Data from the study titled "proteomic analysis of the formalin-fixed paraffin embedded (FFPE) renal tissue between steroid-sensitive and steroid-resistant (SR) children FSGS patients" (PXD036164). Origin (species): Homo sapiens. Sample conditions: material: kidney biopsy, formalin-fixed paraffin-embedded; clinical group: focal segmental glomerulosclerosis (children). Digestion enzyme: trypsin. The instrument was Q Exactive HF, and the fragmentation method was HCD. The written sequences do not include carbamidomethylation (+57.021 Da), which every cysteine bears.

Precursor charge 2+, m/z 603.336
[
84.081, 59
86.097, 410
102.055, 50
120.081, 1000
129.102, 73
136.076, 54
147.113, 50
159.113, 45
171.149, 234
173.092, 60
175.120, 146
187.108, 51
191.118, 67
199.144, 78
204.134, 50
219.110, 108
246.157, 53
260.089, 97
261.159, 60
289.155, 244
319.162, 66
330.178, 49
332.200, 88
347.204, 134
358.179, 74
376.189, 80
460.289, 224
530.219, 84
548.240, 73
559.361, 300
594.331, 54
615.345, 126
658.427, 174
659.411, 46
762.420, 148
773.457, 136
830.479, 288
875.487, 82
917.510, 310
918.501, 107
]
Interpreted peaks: 175.120 is y1 +R | 246.157 is y2 +A | 347.204 is y3 +T | 460.289 is y4 +L | 559.361 is y5 +V | 658.427 is y6 +V | 773.457 is y7 +D | 830.479 is y8 +G | 917.510 is y9 +S | 289.155 is b2 +(+27.99)-LF | 376.189 is b3 +S | 548.240 is b5 +GD | 330.178 is y3-17 | 358.179 is b3-18 | 530.219 is b5-18 | 261.159 is a2 | 594.331 is parent-18^2+ | 171.149 is VV-28 internal | 173.092 is TA internal | 199.144 is VV internal | 260.089 is SGD internal | 86.097 is Imm-L/I | 120.081 is Imm-F
First choice: (+27.99)-LFSGDVVLTAR
Probability correct: 0.85
Other contenders: other - 0.15
Explained intensity: 77%; Source protein: Carbonyl reductase [NADPH] 1 (CBR1, P16152); Position in protein: 28-38; Species: Homo sapiens; Order not shown by the fragments: L1-F2